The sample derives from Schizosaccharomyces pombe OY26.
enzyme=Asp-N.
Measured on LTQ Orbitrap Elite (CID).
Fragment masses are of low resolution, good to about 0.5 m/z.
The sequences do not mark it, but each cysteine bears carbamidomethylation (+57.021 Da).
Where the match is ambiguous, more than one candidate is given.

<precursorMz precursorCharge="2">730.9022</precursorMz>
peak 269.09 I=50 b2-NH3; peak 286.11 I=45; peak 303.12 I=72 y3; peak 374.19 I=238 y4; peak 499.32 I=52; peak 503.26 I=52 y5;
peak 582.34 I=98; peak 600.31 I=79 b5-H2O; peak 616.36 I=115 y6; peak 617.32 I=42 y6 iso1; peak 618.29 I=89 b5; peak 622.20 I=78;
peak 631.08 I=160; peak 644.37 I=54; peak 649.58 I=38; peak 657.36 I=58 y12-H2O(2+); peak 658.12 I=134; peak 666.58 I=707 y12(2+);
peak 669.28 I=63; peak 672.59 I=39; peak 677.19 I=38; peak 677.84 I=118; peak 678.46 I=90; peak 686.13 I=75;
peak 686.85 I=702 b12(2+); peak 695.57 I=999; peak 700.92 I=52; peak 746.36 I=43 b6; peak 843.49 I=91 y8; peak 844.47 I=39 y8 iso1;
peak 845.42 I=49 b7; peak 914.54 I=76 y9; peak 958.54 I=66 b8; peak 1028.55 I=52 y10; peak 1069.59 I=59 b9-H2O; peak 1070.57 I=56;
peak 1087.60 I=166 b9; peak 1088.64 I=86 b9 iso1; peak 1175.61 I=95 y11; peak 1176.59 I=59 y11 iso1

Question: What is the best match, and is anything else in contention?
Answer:
- ERFNAKVIEAGRA: 0.99

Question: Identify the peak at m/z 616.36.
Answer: m/z 616.36 is y6: the last 6 residues (IEAGRA), charge 1+.

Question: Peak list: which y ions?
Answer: y3, y4, y5, y6, y8, y9, y10, y11 and y12.

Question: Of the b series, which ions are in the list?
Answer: b5, b6, b7, b8, b9 and b12.